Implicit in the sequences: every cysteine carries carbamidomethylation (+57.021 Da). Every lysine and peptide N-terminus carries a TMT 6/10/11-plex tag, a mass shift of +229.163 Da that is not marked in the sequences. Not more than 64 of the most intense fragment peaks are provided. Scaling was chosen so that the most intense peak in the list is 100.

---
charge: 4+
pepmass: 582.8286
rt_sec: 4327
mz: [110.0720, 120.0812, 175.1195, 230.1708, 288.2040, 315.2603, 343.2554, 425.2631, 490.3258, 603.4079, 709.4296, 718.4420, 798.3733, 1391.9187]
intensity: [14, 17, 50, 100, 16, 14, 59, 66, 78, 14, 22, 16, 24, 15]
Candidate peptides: {"IFIGGLKDDIEEDHLR": "very strong"}
Modifications: only the fixed ones; Chemical formula: C99[13C]8H172N24[15N]2O31; Precursor error: -1.6 ppm; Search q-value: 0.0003; Protein match: Zgc:77366 (hnrnpa0a, Q6NYB0); Location: 103-118; Observed mass: 2327.285 Da; Order not shown by the fragments: G4-D9, E11-D13
Peak assignments: 110.0720 [immonium H]; 120.0812 [immonium F]; 175.1195 [y1]; 230.1708 [intact tag]; 288.2040 [y2]; 315.2603 [a1]; 343.2554 [b1]; 425.2631 [y3]; 490.3258 [b2]; 603.4079 [b3]; 709.4296 [b9²⁺]; 798.3733 [y6]

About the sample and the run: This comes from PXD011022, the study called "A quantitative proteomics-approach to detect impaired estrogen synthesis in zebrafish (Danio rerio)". Sampled organism(s): Danio rerio. The sample: material: testis; time: 21 days exposure. Cleaved with trypsin. MS used: Q Exactive.